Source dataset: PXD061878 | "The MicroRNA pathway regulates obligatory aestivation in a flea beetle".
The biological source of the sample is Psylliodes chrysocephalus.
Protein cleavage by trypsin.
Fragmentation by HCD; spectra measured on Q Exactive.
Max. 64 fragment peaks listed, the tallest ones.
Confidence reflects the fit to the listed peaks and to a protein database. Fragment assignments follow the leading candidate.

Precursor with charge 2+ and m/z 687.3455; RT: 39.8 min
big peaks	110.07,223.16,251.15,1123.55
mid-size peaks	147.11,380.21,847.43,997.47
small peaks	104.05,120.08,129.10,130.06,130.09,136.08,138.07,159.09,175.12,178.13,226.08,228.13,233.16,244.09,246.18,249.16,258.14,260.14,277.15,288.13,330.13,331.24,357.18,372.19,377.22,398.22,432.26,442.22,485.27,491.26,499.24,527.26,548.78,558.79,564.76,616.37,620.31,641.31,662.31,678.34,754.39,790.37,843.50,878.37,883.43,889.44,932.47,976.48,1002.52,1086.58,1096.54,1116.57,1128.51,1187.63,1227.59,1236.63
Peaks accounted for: y1 +K 147.11, y2 +V 246.18, y3 +M 377.22, y4 +N 491.26, y5 +E 620.31, y8 +GGL 847.43, y9 +E 976.48, y10 +F 1123.55, y11 +L 1236.63, b2 +HL 251.15, b3 +F 398.22, b4 +E 527.26, b6 +GG 641.31, b7 +L 754.39, b8 +E 883.43, b8++ 442.22, b9 +N 997.47, b9++ 499.24, b10 +M 1128.51, b10++ 564.76, b11 +V 1227.59, y1-H2O 129.10, y1-NH3 130.09, b3-H2O 380.21, a2 223.16, p-H2O++ 678.34, EN-H2O internal 226.08, GGL internal 228.13, EN internal 244.09, LEN internal 357.18, immonium M 104.05, immonium H 110.07, immonium F 120.08
Top candidate: HLFEGGLENMVK [0.99]
Modifications: none
Molecular formula: C61H96N16O18S
Matched intensity: 78%
Backbone bonds with an ion: 10 of 11
Species: Psylliodes chrysocephalus